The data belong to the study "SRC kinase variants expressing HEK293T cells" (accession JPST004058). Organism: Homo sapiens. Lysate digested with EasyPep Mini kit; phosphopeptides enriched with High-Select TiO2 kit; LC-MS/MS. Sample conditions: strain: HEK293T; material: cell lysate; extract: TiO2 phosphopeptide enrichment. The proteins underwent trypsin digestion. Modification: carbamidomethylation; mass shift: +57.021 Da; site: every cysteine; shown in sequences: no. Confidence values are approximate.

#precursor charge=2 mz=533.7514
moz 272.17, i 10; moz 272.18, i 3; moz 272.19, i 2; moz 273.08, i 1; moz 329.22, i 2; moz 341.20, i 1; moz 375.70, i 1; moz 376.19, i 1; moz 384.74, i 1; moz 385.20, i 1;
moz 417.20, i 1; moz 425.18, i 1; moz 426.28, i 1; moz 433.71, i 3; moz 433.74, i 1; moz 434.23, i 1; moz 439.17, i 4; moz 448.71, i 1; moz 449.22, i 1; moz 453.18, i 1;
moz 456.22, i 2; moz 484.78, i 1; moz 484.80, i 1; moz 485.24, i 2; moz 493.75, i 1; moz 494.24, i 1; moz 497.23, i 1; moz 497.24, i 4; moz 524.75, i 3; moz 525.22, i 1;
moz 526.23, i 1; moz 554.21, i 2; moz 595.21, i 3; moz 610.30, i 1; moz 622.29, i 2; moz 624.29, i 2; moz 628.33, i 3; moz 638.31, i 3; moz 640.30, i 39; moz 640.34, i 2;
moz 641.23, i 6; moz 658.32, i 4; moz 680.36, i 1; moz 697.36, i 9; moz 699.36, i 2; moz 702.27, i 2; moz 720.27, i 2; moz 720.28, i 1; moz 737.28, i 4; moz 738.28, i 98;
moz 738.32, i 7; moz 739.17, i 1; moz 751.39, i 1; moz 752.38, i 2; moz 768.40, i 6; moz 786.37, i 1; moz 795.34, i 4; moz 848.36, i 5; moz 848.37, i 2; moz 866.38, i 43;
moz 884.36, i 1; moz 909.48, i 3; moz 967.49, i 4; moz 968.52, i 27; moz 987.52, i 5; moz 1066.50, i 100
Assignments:
| m/z | ion |
|---|---|
| 272.17 | y(2) |
| 329.22 | b(3) |
| 341.20 | y(3)-H3PO4 |
| 425.18 | y(7)-NH3++ |
| 426.28 | b(4) |
| 439.17 | y(3) |
| 456.22 | y(4)-H3PO4 |
| 524.75 | p-H2O++ |
| 628.33 | b(6) |
| 640.30 | y(6)-H3PO4 |
| 641.23 | y(5) |
| 697.36 | b(7)-H3PO4 |
| 720.27 | y(6)-H2O |
| 738.28 | y(6) |
| 768.40 | y(7)-H3PO4 |
| 795.34 | b(7) |
| 848.37 | y(7)-H2O |
| 866.38 | y(7) |
| 1066.50 | p |
Potential peptides: {"SIKPSDS[+79.9663]PR": "99%"}
PTMs: phosphorylation on S7; Calculated monoisotopic mass: 1065.4856 Da; Matched intensity: 73%; Cleavages seen: 5 of 8; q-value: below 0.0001; Protein match: Zinc finger protein 592 (ZNF592, Q92610); Position in protein: 342-350; Species: Homo sapiens; Measured neutral mass: 1065.488 Da; Order not shown by the fragments: S1-I2, S5-D6, P8-R9